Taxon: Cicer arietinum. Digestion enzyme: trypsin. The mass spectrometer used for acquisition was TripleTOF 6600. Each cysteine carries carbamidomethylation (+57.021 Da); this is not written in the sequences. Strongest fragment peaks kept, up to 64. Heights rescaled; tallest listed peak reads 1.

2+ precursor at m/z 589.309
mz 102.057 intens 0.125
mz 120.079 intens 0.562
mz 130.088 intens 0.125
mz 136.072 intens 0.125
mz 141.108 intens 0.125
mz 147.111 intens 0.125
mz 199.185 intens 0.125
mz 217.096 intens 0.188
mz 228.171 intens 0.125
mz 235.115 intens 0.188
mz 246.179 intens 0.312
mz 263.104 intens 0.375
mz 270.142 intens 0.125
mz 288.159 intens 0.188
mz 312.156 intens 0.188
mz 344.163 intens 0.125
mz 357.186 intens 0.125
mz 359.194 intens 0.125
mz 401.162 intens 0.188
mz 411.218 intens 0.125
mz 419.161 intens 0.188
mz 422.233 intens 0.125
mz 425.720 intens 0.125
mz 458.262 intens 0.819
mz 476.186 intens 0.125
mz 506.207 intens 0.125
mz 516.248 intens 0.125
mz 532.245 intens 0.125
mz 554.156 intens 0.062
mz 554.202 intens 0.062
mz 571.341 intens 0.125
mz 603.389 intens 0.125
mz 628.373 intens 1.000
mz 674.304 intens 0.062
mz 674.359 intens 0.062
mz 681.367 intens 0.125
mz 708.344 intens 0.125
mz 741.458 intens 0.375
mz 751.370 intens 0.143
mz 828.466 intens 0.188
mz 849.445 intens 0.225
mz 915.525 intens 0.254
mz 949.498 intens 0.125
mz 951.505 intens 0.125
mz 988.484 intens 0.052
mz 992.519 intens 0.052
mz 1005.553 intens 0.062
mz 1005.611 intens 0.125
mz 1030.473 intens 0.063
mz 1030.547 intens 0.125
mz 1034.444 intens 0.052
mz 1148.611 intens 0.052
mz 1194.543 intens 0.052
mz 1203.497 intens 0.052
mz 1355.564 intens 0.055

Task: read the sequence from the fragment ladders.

The 2+ precursor ion, m/z 589.309, has neutral mass 1176.603 Da.

With water plus a proton (19.018) as the starting point, the y ladder from the C-terminus reads:
y1 147.111: +128.093 = K
y2 246.179: +99.068 = V
y4 458.262: +212.083 = tentatively D + P, order unknown
y6 628.373: +170.111 = tentatively A + V, or G + L/I, order unknown
y7 741.458: +113.085 = L/I
y9 915.525: +174.067 = a gap consistent with S + S
y10 1030.547: +115.022 = D
Spacing between the final y ion and MH+: 147.06 = F

Together the steps give FD[174.067 Da]L[170.111 Da][212.083 Da]VK, with each open stretch written as its mass. Any L could be I.

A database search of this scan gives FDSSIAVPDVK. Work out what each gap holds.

Gap 174.067 -> SS (174.064)
Gap 170.111 -> AV (170.106)
Gap 212.083 -> PD (212.080)
Its calculated mass is 1176.603 Da, and the precursor gives 1176.603.

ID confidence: very high
Fragment assignments: 120.079 Imm-F | 130.088 y1-NH3 | 147.111 y1 | 228.171 y2-H2O | 246.179 y2 | 263.104 b2 | 288.159 int. SSI | 312.156 int. VPD | 359.194 int. SSIA | 419.161 b4-H2O | 458.262 y4 | 532.245 b5-H2O | 628.373 y6 | 741.458 y7 | 828.466 y8 | 915.525 y9 | 1030.547 y10